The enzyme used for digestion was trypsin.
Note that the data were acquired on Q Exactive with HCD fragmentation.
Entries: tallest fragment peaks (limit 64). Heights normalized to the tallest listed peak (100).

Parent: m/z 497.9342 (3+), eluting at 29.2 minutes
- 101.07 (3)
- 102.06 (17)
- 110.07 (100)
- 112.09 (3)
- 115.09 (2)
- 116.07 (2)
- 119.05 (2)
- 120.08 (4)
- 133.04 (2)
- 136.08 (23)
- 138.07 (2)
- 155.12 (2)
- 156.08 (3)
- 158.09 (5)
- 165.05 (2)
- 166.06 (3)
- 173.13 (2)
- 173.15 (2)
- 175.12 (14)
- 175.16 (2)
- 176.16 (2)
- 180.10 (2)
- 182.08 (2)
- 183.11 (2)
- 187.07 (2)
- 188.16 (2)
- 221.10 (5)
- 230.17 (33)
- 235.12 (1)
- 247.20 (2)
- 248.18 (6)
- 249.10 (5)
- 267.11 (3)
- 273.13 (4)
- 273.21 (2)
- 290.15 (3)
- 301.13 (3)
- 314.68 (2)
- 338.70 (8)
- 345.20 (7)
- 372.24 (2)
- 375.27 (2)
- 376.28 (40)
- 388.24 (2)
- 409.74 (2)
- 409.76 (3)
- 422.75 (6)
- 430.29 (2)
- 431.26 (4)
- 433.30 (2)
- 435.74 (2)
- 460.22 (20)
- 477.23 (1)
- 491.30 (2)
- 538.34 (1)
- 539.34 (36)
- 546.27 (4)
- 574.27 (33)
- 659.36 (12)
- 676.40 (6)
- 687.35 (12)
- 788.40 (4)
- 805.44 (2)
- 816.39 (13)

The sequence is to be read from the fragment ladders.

Precursor m/z 497.9342 at 3+ works out to 1490.781 Da neutral mass.

y ions read from the C-terminal end; the starting point is water plus a proton (19.018):
y1 376.28: +357.26 = K(+229.16)
y2 539.34: +163.06 = Y
y3 676.40: +137.06 = H
y4 805.44: +129.04 = E
Difference between MH+ and the last y ion: 686.35 = a gap that this step does not resolve

b ions, from the N-terminus, starting at a proton (1.007):
b1 345.20: +344.19 = D with the terminal +229.16
b2 460.22: +115.02 = D
b3 574.27: +114.05 = N
b4 687.35: +113.08 = L/I
b5 816.39: +129.04 = E
MH+ minus water minus the last b ion: 657.39 = a gap that this step does not resolve

Matched peptide: [TMT6plex]-DDNLEHYK[TMT6plex]. Calculated mass: 1490.777 Da. These steps cannot tell L from I.

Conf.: 99%
Interpreted peaks:
110.07  imm H
376.28  y1+
539.34  y2+
230.17  whole tag
574.27  b3+
136.08  imm Y
460.22  b2+
102.06  imm E
816.39  b5+
687.35  b4+
659.36  a4+
338.70  y3++
345.20  b1+
676.40  y3+
249.10  int EH-H2O
788.40  a5+
546.27  a3+
273.13  int HY-CO
301.13  int HY
267.11  int EH
805.44  y4+
477.23  b6++